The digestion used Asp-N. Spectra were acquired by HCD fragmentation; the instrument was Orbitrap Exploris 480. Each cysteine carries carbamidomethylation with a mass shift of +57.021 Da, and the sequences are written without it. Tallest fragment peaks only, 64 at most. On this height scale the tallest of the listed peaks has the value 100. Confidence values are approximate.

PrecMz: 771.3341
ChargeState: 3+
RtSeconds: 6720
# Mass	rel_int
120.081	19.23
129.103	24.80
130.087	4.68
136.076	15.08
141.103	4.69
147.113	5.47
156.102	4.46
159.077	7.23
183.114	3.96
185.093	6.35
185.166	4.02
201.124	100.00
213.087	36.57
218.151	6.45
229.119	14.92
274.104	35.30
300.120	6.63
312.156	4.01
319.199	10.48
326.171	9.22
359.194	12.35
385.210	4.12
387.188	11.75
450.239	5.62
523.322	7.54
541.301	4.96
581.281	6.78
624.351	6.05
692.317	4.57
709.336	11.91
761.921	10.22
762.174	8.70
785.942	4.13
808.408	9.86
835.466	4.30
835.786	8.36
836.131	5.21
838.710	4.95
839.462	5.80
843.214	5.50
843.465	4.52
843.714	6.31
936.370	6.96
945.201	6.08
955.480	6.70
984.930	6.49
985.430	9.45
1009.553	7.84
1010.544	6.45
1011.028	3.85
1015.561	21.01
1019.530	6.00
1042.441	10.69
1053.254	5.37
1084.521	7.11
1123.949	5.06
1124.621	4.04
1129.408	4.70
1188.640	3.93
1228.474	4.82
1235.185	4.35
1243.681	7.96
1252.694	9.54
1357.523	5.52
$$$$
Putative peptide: DIDGDGQVNYEEFVQMMTAK with a sodium ion in place of a proton (+21.982 Da); the site is not settled
Chance of being right: 90%
Peak labels: 147.113 -> y1, 218.151 -> y2, 319.199 -> y3, 450.239 -> y4, 581.281 -> y5, 709.336 -> y6, 808.408 -> y7, 955.480 -> y8, 1084.521 -> y9, 984.930 -> y17^2, 1042.441 -> y18^2, 229.119 -> b2, 1228.474 -> b11, 1357.523 -> b12, 129.103 -> y1-H2O, 130.087 -> y1-NH3, 692.317 -> y6-NH3, 201.124 -> a2, 120.081 -> imm(F), 136.076 -> imm(Y), 985.430 -> y17^2 13C